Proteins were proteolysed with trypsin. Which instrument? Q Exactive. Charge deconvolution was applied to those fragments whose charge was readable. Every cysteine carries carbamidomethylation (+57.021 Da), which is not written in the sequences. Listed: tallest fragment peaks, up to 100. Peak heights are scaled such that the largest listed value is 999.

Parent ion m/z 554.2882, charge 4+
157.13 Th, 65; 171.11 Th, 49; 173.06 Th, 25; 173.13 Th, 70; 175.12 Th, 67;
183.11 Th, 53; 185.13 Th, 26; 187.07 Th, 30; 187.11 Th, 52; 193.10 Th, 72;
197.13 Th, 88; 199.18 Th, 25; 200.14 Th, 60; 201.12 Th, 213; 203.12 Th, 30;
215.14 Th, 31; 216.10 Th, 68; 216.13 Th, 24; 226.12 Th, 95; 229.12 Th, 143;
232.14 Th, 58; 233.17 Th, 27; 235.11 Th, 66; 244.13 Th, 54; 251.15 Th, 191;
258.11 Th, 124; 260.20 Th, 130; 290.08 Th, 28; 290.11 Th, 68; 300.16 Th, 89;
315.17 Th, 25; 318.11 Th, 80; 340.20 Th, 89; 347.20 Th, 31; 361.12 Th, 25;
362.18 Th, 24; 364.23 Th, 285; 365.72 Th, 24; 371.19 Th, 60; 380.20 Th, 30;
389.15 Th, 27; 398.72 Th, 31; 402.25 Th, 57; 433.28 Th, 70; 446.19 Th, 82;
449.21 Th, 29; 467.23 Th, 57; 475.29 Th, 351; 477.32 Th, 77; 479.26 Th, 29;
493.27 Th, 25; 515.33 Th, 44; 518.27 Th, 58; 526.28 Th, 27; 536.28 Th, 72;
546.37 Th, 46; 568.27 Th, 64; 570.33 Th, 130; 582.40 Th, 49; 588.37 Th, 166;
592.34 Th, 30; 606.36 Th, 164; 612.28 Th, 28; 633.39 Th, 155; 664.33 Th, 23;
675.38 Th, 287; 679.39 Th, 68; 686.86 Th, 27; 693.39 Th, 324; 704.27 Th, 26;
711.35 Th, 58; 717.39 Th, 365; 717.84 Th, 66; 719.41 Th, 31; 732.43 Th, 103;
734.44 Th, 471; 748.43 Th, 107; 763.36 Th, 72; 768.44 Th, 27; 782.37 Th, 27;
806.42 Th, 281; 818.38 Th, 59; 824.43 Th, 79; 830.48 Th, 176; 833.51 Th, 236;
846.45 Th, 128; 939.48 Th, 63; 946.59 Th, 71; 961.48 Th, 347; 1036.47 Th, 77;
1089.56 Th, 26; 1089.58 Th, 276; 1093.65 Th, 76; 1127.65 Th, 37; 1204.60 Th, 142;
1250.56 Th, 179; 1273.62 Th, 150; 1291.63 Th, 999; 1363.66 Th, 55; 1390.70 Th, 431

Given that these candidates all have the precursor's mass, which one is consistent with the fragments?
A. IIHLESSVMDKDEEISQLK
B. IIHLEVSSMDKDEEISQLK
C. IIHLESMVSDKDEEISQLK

C - IIHLESMVSDKDEEISQLK.

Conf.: almost certain, 99%
Ions assigned: 173.13 [internal-IS-CO]; 183.11 [internal-IS-H2O]; 187.11 [internal-VS]; 199.18 [a2]; 201.12 [internal-IS]; 216.10 [internal-SQ]; 216.13 [internal-DK-CO]; 244.13 [internal-DK]; 251.15 [internal-IH]; 260.20 [y2]; 347.20 [b6^2+]; 362.18 [internal-HLE-H2O]; 364.23 [b3]; 380.20 [internal-HLE]; 446.19 [internal-SDKD]; 475.29 [y4]; 477.32 [b4]; 493.27 [internal-IHLE]; 588.37 [y5]; 606.36 [b5]; 675.38 [b6-H2O]; 693.39 [b6]; 806.42 [b7-H2O]; 824.43 [b7]; 846.45 [y7]; 961.48 [y8]; 1089.58 [y9]; 1204.60 [y10]; 1273.62 [y11-H2O]; 1291.63 [y11]; 1390.70 [y12]